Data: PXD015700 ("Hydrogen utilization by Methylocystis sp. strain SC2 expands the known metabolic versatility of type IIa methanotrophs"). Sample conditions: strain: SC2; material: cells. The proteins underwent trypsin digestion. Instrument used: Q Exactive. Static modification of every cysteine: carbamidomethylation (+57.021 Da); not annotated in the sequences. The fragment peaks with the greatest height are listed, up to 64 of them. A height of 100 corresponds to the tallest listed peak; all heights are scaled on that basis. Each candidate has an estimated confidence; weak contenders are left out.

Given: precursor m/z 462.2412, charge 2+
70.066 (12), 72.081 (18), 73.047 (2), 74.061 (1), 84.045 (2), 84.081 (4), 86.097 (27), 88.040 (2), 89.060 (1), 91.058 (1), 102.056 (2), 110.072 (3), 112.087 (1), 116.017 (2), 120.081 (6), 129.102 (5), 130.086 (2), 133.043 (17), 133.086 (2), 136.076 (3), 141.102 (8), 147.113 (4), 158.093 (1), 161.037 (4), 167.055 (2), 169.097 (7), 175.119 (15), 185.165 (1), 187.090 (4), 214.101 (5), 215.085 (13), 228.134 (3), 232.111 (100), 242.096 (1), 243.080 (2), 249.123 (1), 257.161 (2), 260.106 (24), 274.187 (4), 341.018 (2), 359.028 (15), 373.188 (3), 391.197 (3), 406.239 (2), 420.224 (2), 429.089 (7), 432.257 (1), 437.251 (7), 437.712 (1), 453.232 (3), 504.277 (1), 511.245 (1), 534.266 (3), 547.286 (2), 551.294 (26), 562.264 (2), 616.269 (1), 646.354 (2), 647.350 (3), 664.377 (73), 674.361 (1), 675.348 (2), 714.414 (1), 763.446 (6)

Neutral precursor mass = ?
Take the m/z, subtract 1.00728, multiply what remains by 2, and you get 922.468 Da.

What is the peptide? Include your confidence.
CVLNYVR
P(correct): 0.99
Other contenders: none

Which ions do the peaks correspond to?
* 72.081 = immonium V
* 86.097 = immonium L/I
* 112.087 = immonium R-NH3
* 133.043 = a1
* 136.076 = immonium Y
* 158.093 = y1-NH3
* 175.119 = y1
* 228.134 = int. LN
* 232.111 = a2
* 242.096 = b2-H2O
* 257.161 = y2-NH3
* 260.106 = b2
* 274.187 = y2
* 373.188 = b3
* 391.197 = int. LNY
* 420.224 = y3-NH3
* 437.251 = y3
* 453.232 = precursor-H2O²⁺
* 534.266 = y4-NH3
* 551.294 = y4
* 647.350 = y5-NH3
* 664.377 = y5
* 763.446 = y6

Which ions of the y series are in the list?
y1, y2, y3, y4, y5 and y6.